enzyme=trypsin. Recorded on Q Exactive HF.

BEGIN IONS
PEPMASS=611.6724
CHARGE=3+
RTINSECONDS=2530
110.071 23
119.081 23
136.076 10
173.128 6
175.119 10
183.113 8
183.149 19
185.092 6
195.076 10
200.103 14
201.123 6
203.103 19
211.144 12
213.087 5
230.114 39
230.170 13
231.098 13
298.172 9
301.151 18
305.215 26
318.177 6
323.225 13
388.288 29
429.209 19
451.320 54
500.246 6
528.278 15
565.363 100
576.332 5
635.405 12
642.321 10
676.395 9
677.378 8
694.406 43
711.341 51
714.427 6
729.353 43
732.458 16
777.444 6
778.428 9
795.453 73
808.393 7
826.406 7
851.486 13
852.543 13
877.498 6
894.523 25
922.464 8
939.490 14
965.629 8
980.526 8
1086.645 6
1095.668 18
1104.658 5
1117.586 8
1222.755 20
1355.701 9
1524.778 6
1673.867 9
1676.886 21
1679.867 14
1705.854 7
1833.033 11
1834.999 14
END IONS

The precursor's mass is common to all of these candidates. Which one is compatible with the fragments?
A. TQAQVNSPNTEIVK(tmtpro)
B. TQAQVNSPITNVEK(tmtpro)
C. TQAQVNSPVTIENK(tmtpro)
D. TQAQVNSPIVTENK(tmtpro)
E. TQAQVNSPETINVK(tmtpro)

Result: D, TQAQVNSPIVTENK(tmtpro). Per candidate, the matched b and y ions number 9 for A, 11 for B, 11 for C, 14 for D and 9 for E.

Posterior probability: 99%
Labelled peaks:
565.36  y2
795.45  y4
451.32  y1
711.34  b7-H2O
694.41  y3
729.35  b7
230.11  b2
305.22  cleaved tag
894.52  y5
183.15  int(PI-CO)
429.21  b4
203.10  int(TE-CO)
301.15  b3
528.28  b5
200.10  int(QA)
939.49  b9
231.10  int(TE)
211.14  int(PI)
642.32  b6
778.43  y4-NH3
676.40  y3-H2O
922.46  b9-NH3
677.38  y3-NH3
183.11  int(VT-H2O)
826.41  b8
808.39  b8-H2O
201.12  int(VT)
877.50  y5-NH3
185.09  int(SP)
1086.65  y7-H2O
173.13  int(VT-CO)
777.44  y4-H2O
1104.66  y7
213.09  b2-NH3